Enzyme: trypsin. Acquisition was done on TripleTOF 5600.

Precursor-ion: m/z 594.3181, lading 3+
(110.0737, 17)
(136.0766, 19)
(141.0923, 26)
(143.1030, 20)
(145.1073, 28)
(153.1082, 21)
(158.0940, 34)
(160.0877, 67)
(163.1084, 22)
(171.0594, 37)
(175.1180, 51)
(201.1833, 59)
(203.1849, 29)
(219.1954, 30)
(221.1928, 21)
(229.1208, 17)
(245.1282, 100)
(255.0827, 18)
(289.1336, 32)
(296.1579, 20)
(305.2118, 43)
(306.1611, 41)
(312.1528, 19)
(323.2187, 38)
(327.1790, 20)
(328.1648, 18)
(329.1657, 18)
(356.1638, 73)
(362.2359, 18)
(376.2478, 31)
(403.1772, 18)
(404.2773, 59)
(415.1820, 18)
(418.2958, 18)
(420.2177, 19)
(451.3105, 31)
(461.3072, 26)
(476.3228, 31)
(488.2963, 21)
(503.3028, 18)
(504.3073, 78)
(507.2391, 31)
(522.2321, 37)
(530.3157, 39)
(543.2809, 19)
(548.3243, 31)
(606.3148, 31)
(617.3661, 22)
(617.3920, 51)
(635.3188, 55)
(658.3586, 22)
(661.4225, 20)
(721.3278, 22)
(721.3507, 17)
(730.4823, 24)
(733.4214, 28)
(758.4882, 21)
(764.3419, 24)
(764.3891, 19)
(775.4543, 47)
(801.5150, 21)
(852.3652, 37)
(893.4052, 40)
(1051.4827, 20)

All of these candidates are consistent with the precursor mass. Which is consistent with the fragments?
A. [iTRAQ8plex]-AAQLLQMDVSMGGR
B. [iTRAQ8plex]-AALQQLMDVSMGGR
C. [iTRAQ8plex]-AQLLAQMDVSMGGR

C, i.e. [iTRAQ8plex]-AQLLAQMDVSMGGR. Compare the matched b and y ions: 7 for A, 6 for B and 11 for C.

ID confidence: 99%
Matched peaks:
- 175.1180: y1
- 507.2391: y5
- 606.3148: y6
- 721.3278: y7
- 852.3652: y8
- 1051.4827: y10
- 376.2478: b1
- 504.3073: b2
- 617.3920: b3
- 730.4823: b4
- 801.5150: b5
- 158.0940: y1-NH3
- 403.1772: y4-NH3
- 476.3228: a2
- 305.2118: whole tag